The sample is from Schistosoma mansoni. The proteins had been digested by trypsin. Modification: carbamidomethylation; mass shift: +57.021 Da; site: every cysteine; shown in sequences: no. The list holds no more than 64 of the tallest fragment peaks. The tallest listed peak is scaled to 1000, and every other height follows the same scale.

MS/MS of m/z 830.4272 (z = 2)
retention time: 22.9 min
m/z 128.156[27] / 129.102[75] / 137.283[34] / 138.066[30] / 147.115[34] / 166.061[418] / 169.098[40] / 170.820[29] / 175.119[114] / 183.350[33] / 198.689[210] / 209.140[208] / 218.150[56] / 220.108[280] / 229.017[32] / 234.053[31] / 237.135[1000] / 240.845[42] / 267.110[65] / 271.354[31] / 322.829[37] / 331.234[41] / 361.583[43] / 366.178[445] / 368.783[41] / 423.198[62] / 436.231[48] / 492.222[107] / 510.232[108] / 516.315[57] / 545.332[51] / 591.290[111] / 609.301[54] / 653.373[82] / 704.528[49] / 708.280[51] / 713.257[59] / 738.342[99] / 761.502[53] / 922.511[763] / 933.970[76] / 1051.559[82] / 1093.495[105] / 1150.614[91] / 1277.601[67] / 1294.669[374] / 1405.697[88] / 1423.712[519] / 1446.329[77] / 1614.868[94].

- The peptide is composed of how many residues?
  16 residues long.

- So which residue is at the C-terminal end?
  Lysine, K.

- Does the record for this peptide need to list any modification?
  No reportable modification.

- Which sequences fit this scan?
  VHEGSVEPATHNALAK [0.99]

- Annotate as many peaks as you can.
  129.10: y1-H2O
147.12: y1
169.10: internal PA
209.14: a2
218.15: y2
237.14: b2
267.11: internal HE
331.23: y3
366.18: b3
423.20: b4
436.23: internal HNAL
492.22: b5-H2O
510.23: b5
516.32: y5
591.29: b6-H2O
609.30: b6
653.37: y6
738.34: b7
922.51: y9
1051.56: y10
1150.61: y11
1294.67: y13
1405.70: y14-H2O
1423.71: y14